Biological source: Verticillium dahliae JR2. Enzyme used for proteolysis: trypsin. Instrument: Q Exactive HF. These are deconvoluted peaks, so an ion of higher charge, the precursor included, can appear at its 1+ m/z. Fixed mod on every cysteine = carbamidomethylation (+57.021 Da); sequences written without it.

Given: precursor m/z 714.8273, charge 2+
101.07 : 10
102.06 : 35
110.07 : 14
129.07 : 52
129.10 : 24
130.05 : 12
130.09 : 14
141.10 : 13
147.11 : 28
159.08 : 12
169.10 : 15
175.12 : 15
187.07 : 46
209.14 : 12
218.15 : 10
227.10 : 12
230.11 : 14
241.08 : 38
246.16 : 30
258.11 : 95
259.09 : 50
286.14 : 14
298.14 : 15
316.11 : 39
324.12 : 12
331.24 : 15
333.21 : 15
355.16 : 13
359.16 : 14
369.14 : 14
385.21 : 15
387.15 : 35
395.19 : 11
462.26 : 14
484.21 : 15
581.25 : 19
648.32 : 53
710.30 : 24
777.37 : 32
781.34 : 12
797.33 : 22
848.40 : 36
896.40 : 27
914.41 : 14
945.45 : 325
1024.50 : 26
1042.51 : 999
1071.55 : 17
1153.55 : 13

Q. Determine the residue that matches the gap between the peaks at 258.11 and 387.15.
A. Measured gap 129.04 versus residue mass 129.04: a match to glutamate (E).

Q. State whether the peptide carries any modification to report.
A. None.

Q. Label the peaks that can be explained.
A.
m/z 147.11: y1
m/z 333.21: y3
m/z 462.26: y4
m/z 648.32: y6
m/z 777.37: y7
m/z 848.40: y8
m/z 945.45: y9
m/z 1042.51: y10
m/z 129.07: b2
m/z 258.11: b3
m/z 387.15: b4
m/z 484.21: b5
m/z 581.25: b6
m/z 781.34: b8
m/z 129.10: y1-H2O
m/z 130.09: y1-NH3
m/z 1024.50: y10-H2O
m/z 1153.55: y11-H2O
m/z 369.14: b4-H2O
m/z 101.07: a2
m/z 230.11: a3
m/z 359.16: a4
m/z 141.10: int PA-CO
m/z 159.08: int GE-CO
m/z 169.10: int PA
m/z 187.07: int GE
m/z 227.10: int EP
m/z 241.08: int EE-H2O
m/z 259.09: int EE
m/z 298.14: int PAE
m/z 316.11: int GEE
m/z 355.16: int PAEG
m/z 395.19: int EPPA
m/z 102.06: imm. E

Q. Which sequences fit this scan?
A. AGEEPPAEGEESVK
Probability correct: 0.99

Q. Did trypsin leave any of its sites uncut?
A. None.